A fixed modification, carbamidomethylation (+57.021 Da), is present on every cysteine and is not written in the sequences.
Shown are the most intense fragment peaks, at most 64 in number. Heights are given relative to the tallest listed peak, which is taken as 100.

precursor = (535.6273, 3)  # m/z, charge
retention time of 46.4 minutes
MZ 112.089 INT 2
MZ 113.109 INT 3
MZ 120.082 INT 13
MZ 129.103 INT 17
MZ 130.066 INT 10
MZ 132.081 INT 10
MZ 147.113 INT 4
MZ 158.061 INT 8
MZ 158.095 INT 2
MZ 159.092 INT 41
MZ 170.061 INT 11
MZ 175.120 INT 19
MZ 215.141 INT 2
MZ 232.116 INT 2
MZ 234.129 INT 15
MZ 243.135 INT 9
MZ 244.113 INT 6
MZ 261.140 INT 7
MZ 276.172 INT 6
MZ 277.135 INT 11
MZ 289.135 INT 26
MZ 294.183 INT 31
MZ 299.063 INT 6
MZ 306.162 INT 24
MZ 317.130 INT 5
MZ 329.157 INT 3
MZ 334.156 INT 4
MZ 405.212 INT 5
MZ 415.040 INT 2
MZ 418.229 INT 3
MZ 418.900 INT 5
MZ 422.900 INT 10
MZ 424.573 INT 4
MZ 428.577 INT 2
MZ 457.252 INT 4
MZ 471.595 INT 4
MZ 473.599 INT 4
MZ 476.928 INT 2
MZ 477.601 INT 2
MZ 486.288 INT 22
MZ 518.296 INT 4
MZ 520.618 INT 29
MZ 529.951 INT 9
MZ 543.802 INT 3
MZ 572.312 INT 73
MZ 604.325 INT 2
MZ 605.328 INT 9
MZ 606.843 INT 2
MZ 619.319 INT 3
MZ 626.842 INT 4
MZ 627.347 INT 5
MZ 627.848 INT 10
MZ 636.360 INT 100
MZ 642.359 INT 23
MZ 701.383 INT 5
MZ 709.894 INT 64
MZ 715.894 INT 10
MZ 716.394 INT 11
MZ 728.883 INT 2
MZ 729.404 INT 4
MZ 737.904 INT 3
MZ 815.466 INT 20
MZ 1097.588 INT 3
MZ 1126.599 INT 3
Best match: WFKGDRPLSLTER - confident
Precursor error: +8.1 ppm; Bonds covered: 10 of 12; Protein match: Leucine-rich repeats and immunoglobulin-like domains protein 1 (LRIG1, Q96JA1); Position in protein: 726-738; Protein's organism: Homo sapiens; Measured neutral mass: 1603.860 Da; Order not fixed by the main ion series: P7-L8, T11-E12
Annotation:
636.360,y11(2+)
572.312,y10(2+)
709.894,y12(2+)
159.092,immonium W
306.162,a2
486.288,y8(2+)
815.466,y7
175.120,y1
120.082,immonium F
627.848,y11-17(2+)
529.951,prec-17(3+)
605.328,y5
276.172,int. FK
405.212,y3
701.383,y6-17
457.252,int. KGDR
334.156,b2
473.599,y12(3+)
424.573,y11(3+)
518.296,y4
1126.599,y10-17
543.802,y9(2+)
329.157,int. GDR
215.141,int. LT
112.089,immonium R-17
158.095,y1-17

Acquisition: The material is from Homo sapiens. Method used for fragmentation: HCD.